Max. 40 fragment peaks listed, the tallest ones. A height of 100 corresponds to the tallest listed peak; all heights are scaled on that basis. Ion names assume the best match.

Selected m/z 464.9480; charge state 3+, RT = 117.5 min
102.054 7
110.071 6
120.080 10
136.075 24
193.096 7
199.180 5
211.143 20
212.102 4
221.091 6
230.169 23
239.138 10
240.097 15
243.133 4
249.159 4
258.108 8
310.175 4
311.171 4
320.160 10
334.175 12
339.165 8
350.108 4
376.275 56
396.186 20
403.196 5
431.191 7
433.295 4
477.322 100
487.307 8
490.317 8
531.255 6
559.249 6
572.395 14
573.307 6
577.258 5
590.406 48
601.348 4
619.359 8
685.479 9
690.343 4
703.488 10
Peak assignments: 102.05 -> a(1)+, 136.08 -> Y immonium, 193.10 -> internal GY-CO, 221.09 -> internal GY, 230.17 -> whole tag, 240.10 -> b(2)-H2O+, 258.11 -> b(2)+, 320.16 -> internal VGY, 334.18 -> internal GYL, 339.17 -> b(3)-H2O+, 376.28 -> y(1)+, 396.19 -> b(4)-H2O+, 477.32 -> y(2)+, 490.32 -> y(6)++, 559.25 -> b(5)-H2O+, 572.40 -> y(3)-H2O+, 577.26 -> b(5)+, 590.41 -> y(3)+, 685.48 -> y(4)-H2O+, 690.34 -> b(6)+, 703.49 -> y(4)+
Candidate sequences:
  EQVGYLLLTK[TMT6plex] - 99%
Modifications: a TMT 6/10/11-plex tag on K10; Precursor error: -0.4 ppm; Bonds covered: 7 of 9; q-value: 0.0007; Neutral mass: 1391.822 Da; Order not shown by the fragments: E1-Q2, V3-G4

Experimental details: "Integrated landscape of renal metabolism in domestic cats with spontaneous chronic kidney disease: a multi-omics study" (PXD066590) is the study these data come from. Organism: Felis catus. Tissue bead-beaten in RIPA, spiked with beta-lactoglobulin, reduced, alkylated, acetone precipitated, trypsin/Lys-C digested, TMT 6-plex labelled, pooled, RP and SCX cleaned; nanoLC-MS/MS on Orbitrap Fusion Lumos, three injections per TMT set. Experimental condition: material: kidney cortex. The peptides come from proteins digested with trypsin. Mass spectrometer used: Orbitrap Fusion Lumos.